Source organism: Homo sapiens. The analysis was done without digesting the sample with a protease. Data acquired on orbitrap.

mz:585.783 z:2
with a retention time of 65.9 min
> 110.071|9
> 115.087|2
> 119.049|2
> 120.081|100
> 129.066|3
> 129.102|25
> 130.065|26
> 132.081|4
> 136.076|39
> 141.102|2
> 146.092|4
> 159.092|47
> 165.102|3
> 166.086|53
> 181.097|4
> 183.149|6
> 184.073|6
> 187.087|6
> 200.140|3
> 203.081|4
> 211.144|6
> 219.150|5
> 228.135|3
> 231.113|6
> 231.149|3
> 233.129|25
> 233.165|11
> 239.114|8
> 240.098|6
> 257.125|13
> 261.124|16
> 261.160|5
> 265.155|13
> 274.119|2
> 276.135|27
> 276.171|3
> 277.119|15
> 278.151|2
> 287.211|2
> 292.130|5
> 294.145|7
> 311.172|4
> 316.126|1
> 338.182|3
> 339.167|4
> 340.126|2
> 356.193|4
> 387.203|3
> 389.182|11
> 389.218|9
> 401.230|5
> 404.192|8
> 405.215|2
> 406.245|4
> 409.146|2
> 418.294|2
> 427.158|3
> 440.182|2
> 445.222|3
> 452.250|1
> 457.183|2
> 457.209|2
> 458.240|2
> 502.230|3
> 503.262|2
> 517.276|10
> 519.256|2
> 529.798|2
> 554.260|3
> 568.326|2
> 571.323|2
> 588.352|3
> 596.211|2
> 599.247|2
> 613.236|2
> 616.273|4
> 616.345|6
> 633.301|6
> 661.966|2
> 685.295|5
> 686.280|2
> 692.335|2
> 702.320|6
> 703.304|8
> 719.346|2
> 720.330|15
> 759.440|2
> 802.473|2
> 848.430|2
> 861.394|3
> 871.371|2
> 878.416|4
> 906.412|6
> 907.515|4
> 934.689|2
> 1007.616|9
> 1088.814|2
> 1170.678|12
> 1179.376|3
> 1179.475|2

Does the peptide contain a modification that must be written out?
No, none to report.

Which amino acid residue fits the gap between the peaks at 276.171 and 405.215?
Between the peaks lies a gap of 129.044, matching glutamate (E), for which the residue mass is 129.043.

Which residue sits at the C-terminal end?
Phenylalanine (F)

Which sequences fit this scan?
KFENNSWVF
Assignment confidence: firm
Lower-ranked matches: none in contention

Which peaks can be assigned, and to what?
166.086 → y1 +F
265.155 → y2 +V
276.171 → b2 +KF
405.215 → b3 +E
519.256 → b4 +N
633.301 → b5 +N
720.330 → b6 +S
906.412 → b7 +W
387.203 → b3-H2O
502.230 → b4-NH3
616.273 → b5-NH3
702.320 → b6-H2O
703.304 → b6-NH3
692.335 → a6
878.416 → a7
316.126 → NNS internal
120.081 → imm F
159.092 → imm W